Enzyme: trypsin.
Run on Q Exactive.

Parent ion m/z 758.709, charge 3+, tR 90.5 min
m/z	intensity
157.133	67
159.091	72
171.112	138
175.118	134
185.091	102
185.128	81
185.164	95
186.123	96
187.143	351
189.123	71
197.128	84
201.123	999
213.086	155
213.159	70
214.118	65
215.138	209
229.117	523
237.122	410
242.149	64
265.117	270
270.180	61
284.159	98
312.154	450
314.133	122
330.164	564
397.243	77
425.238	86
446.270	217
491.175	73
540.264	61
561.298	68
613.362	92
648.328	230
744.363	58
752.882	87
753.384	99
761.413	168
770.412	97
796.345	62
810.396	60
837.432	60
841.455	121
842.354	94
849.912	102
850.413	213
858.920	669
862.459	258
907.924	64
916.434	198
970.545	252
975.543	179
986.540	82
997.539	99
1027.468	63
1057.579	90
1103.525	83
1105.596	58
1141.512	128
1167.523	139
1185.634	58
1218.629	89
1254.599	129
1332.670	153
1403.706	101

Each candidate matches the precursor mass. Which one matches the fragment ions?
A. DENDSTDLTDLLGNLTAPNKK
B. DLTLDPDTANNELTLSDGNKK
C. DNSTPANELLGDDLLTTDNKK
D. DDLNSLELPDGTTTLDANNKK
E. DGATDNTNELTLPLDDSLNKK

(B)
Match counts for b and y ions: 0 for A, 15 for B, 0 for C, 1 for D and 0 for E.

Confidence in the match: 99%
Interpreted peaks: int DP-CO (185.091), int LT-CO (187.143), int LT-H2O (197.128), a2 (201.123), int DP (213.086), int LT (215.138), b2 (229.117), b3-H2O (312.154), int PDT (314.133), b3 (330.164), b4-H2O (425.238), y4 (446.270), b5-H2O (540.264), y5 (561.298), y6 (648.328), y14-NH3 2+ (744.363), y14 2+ (752.882), y14 2+ isotope (753.384), y7 (761.413), y15 2+ (810.396), y16-H2O 2+ (849.912), y16-NH3 2+ (850.413), y16 2+ (858.920), y8 (862.459), y17-NH3 2+ (907.924), y17 2+ (916.434), y9 (975.543), y11 (1218.629), y12 (1332.670), y13 (1403.706)